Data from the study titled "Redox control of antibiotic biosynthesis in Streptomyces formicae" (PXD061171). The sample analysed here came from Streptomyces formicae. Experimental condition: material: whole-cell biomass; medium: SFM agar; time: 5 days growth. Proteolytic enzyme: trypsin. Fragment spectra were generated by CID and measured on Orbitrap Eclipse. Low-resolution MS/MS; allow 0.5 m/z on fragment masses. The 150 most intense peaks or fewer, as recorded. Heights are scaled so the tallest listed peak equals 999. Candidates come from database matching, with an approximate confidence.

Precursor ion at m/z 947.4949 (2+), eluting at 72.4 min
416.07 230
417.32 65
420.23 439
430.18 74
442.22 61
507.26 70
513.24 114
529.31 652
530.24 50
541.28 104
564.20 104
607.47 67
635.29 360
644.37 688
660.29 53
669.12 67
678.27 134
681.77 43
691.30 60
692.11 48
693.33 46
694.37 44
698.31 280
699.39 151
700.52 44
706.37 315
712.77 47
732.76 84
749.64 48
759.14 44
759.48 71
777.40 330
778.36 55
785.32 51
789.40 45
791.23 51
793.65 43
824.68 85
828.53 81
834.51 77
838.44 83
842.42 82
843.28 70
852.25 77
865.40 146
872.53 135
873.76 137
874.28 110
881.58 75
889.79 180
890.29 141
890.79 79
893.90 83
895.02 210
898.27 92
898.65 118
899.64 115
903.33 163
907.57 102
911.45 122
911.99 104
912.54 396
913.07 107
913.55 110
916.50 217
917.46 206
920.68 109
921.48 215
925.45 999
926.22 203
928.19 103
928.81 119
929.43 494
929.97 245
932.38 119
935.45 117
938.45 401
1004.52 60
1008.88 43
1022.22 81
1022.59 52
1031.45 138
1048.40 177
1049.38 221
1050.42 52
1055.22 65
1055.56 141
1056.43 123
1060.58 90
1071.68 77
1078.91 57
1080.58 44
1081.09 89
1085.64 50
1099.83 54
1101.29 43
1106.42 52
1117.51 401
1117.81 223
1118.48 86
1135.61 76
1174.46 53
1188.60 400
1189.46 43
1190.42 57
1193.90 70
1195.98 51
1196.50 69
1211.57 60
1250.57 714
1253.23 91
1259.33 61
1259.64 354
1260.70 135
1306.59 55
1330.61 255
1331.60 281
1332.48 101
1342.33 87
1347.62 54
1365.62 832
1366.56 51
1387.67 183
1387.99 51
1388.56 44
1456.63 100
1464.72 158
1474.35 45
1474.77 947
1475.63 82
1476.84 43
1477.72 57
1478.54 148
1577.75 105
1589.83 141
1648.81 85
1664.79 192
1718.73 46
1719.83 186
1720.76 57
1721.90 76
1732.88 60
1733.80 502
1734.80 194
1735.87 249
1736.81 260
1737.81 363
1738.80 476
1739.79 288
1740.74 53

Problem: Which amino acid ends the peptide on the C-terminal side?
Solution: Arginine, R.

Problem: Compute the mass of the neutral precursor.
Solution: A neutral mass of 1892.975 Da follows from (m/z − 1.00728) × 2.

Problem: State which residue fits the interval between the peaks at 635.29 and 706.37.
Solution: The residue mass of alanine (A) is 71.04, which matches the gap of 71.08.

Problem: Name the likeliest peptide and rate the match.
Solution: (tmtpro)-DSGAAAGSTLDDVLAAR - 0.99

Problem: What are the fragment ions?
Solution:
* 1474.77 = y16
* 1365.62 = b12
* 1250.57 = b11
* 644.37 = y6
* 529.31 = y5
* 420.23 = b1
* 938.45 = precursor-H2O^2+
* 1117.51 = y11
* 1188.60 = y12
* 635.29 = b4
* 1259.64 = y13
* 777.40 = b6
* 706.37 = b5
* 1330.61 = y14
* 921.48 = b8
* 1719.83 = b16
* 1387.67 = y15
* 1464.72 = b13
* 1260.70 = y13 isotope
* 872.53 = y8
* 678.27 = a5
* 1577.75 = b14
* 564.20 = b3
* 1060.58 = y10
* 1648.81 = b15
* 1475.63 = y16 isotope
* 834.51 = b7
* 1135.61 = b10
* 430.18 = y4
* 507.26 = b2
* 1004.52 = b9-H2O
* 1720.76 = b16 isotope
* 778.36 = b6 isotope
* 1347.62 = b12-H2O
* 1022.59 = b9
* 1366.56 = b12 isotope
* 530.24 = y5 isotope
* 1189.46 = y12 isotope